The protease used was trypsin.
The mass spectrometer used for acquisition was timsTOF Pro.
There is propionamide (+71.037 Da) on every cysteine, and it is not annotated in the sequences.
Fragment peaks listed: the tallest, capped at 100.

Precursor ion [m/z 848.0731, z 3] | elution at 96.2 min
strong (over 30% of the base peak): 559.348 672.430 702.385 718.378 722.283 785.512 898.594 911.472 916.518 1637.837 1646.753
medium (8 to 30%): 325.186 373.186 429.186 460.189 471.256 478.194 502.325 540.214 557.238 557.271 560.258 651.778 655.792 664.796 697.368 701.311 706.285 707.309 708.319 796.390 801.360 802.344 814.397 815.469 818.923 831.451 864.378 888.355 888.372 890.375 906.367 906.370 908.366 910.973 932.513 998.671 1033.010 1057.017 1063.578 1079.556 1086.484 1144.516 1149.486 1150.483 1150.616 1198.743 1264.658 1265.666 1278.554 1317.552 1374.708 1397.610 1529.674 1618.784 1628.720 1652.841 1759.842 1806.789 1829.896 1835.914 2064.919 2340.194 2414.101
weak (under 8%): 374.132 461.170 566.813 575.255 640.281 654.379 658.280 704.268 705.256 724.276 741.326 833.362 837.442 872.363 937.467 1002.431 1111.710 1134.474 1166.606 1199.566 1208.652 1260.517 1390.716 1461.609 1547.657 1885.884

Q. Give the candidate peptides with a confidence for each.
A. QFDSPM[Oxidation]PSPFQGGSFTLPLDVMK
Probability correct: 0.99

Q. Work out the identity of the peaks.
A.
m/z 373.186: int. PFQ
m/z 374.132: b3-NH3
m/z 461.170: b4-NH3
m/z 478.194: b4
m/z 557.238: b5-H2O
m/z 557.271: int. PSPFQ
m/z 566.813: y10-H2O++
m/z 658.280: b6-CH4SO
m/z 702.385: y6
m/z 704.268: b6-H2O
m/z 705.256: b6-NH3
m/z 722.283: b6
m/z 815.469: y7
m/z 818.923: y15++
m/z 888.355: b8-H2O
m/z 906.367: b8
m/z 910.973: y17++
m/z 911.472: y17++ isotope
m/z 916.518: y8
m/z 1033.010: y19++
m/z 1063.578: y9
m/z 1086.484: b10-CH4SO
m/z 1150.483: b10
m/z 1150.616: y10
m/z 1264.658: y12
m/z 1265.666: y12 isotope
m/z 1278.554: b11
m/z 1317.552: b12-H2O
m/z 1374.708: y13-H2O
m/z 1461.609: b14-H2O

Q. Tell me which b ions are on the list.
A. b4, b6, b8, b10 and b11.

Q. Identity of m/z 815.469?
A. That peak, m/z 815.469, is y7: the last 7 residues (LPLDVMK), charge 1+.

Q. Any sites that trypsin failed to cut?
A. No.